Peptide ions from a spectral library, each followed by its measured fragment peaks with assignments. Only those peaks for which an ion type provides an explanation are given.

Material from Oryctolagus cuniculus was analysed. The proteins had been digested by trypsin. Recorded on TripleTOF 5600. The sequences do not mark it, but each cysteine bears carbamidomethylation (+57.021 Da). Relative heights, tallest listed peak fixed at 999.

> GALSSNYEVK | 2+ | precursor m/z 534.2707
129.07 -> 41 (b2)
129.10 -> 92 (y1-H2O)
136.08 -> 120 (imm. Y)
147.11 -> 92 (y1)
246.18 -> 150 (y2)
250.12 -> 80 (int. NY-CO)
265.11 -> 51 (int. YE-CO)
278.11 -> 71 (int. NY)
289.11 -> 70 (int. SSN)
293.11 -> 99 (int. YE)
357.22 -> 51 (y3-H2O)
375.23 -> 51 (y3)
407.15 -> 101 (int. NYE)
452.18 -> 120 (int. SSNY)
494.19 -> 61 (int. SNYE)
538.28 -> 112 (y4)
652.34 -> 94 (y5)
721.34 -> 35 (y6-H2O)
739.36 -> 314 (y6)
826.39 -> 999 (y7)
939.46 -> 157 (y8)
Estimated probability: 99%

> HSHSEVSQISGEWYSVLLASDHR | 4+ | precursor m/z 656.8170
110.07 -> 190 (imm. H)
136.08 -> 162 (imm. Y)
159.09 -> 375 (imm. W)
175.12 -> 147 (y1)
216.10 -> 91 (b4-H2O++)
225.10 -> 277 (b2)
274.10 -> 126 (int. SGE)
294.17 -> 75 (y2-H2O)
295.15 -> 105 (y2-NH3)
298.14 -> 113 (b8+++)
312.18 -> 999 (y2)
340.12 -> 84 (int. SDH)
362.16 -> 107 (b3)
431.18 -> 73 (b4-H2O)
449.19 -> 73 (b4)
460.18 -> 81 (int. SGEW)
514.24 -> 142 (y4)
550.23 -> 120 (a5)
560.22 -> 149 (b5-H2O)
578.23 -> 455 (b5)
585.27 -> 391 (y5)
649.30 -> 116 (a6)
677.30 -> 217 (b6)
698.36 -> 430 (y6)
746.32 -> 183 (b7-H2O)
764.33 -> 142 (b7)
811.44 -> 416 (y7)
874.38 -> 147 (b8-H2O)
892.39 -> 244 (b8)
910.51 -> 122 (y8)
997.54 -> 400 (y9)
1160.60 -> 231 (y10)
Estimated probability: 99%

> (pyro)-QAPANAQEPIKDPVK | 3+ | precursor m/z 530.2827
155.08 -> 199 (a2)
186.09 -> 193 (int. AN)
197.13 -> 138 (int. PV)
200.10 -> 199 (int. AQ)
280.13 -> 195 (b3)
343.24 -> 999 (y3)
454.26 -> 316 (y8-H2O++)
458.25 -> 171 (y4)
586.35 -> 286 (y5)
619.84 -> 114 (y11++)
699.43 -> 119 (y6)
796.49 -> 515 (y7)
925.53 -> 338 (y8)
1309.74 -> 85 (y12)
Estimated probability: 99%

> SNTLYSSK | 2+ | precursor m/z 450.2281
129.10 -> 149 (y1-H2O)
130.09 -> 85 (y1-NH3)
136.08 -> 157 (imm. Y)
147.11 -> 142 (y1)
174.09 -> 76 (a2)
185.05 -> 149 (b2-NH3)
187.14 -> 104 (int. TL-CO)
197.13 -> 71 (int. TL-H2O)
202.08 -> 396 (b2)
215.14 -> 126 (int. TL)
216.14 -> 116 (y2-H2O)
233.09 -> 84 (int. YS-H2O)
234.14 -> 328 (y2)
251.10 -> 58 (int. YS)
275.14 -> 97 (a3)
285.12 -> 206 (b3-H2O)
286.10 -> 60 (b3-NH3)
303.13 -> 118 (b3)
303.16 -> 95 (y3-H2O)
321.18 -> 676 (y3)
397.70 -> 69 (y7-H2O++)
398.20 -> 82 (b4-H2O)
466.23 -> 121 (y4-H2O)
484.24 -> 999 (y4)
597.32 -> 438 (y5)
680.36 -> 108 (y6-H2O)
698.37 -> 684 (y6)
795.39 -> 77 (y7-NH3)
Estimated probability: 99%

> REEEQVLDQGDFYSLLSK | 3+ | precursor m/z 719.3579
120.08 -> 557 (imm. F)
129.10 -> 258 (y1-H2O)
136.07 -> 260 (imm. Y)
147.11 -> 158 (y1)
201.12 -> 181 (int. SL)
263.11 -> 98 (int. DF)
286.15 -> 98 (b2)
347.22 -> 173 (y3)
415.19 -> 171 (b3)
544.24 -> 448 (b4)
672.29 -> 999 (b5)
743.37 -> 374 (a6)
771.37 -> 478 (b6)
999.47 -> 185 (b8)
1029.53 -> 174 (y9)
Estimated probability: 99%